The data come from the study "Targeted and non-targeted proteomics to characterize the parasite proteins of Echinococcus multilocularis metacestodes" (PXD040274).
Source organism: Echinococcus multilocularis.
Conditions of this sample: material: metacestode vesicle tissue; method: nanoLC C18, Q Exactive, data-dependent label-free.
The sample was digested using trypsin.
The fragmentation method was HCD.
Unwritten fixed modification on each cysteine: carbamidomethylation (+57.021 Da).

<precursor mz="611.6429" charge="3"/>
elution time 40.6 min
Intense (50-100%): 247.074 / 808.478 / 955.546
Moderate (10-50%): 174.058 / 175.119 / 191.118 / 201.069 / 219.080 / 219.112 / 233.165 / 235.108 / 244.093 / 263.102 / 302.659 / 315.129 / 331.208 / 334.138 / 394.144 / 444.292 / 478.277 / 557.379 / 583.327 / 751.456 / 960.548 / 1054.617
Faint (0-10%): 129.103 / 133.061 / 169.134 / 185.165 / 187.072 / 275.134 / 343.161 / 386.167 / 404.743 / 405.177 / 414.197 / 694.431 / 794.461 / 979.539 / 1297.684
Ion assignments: y9+ = 955.546 | y8+ = 808.478 | b2+ = 247.074 | int DQ = 244.093 | y10+ = 1054.617 | int ADQ = 315.129 | y1+ = 175.119 | int DF = 263.102 | y9++ = 478.277 | a2+ = 219.080 | y4+ = 444.292 | y3+ = 331.208 | int DF-CO = 235.108 | b3+ = 394.144 | int FA = 219.112 | int DFA = 334.138 | y5+ = 557.379 | int FA-CO = 191.118 | y7+ = 751.456 | y11-NH3++ = 583.327 | int AD = 187.072 | y6+ = 694.431 | int DFAA = 405.177 | int DQV = 343.161 | int AADQ = 386.167 | y8++ = 404.743 | int ADQV = 414.197
Candidate: MDFAADQVFGGHLLGVR
Match confidence: 0.99
Modifications: none | Calculated monoisotopic mass: 1831.9039 Da | Taxon: Echinococcus multilocularis | Observed mass: 1831.907 Da | Residues the ladder does not order: M1-D2, A4-Q7, G15-V16